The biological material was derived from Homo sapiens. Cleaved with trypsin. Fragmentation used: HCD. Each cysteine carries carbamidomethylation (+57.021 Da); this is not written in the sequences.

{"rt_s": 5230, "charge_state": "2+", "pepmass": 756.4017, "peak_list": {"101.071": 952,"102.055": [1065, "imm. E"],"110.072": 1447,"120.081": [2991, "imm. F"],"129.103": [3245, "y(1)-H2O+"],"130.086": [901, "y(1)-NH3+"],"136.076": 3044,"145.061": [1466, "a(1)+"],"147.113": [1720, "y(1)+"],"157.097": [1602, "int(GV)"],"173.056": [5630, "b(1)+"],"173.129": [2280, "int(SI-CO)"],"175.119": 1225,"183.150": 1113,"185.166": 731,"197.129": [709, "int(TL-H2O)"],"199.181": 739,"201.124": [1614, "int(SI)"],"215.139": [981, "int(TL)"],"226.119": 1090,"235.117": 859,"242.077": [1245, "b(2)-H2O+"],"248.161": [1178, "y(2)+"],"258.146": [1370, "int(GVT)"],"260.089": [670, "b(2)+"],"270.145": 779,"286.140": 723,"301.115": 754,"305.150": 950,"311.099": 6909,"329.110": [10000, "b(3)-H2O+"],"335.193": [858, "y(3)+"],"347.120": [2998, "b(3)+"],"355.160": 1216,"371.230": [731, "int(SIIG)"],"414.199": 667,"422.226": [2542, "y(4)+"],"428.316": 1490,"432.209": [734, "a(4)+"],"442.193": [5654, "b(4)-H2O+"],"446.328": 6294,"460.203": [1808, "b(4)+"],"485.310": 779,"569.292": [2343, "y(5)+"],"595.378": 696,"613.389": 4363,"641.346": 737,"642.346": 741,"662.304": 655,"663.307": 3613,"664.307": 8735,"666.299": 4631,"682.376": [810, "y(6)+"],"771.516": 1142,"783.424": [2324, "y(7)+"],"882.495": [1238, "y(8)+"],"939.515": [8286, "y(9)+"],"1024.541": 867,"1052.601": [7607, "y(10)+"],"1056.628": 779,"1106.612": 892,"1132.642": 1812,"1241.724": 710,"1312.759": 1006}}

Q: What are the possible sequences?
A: (carb)-ESSIIGVTLFSSTK
Confidence: secure
Also possible: -

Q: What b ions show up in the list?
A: b1, b2, b3 and b4.

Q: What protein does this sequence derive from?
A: Quinone oxidoreductase (CRYZ, Q08257), residues 263 to 276.

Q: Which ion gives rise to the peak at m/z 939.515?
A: At m/z 939.515: y(9)+, corresponding to the last 9 residues (GVTLFSSTK), charge 1+.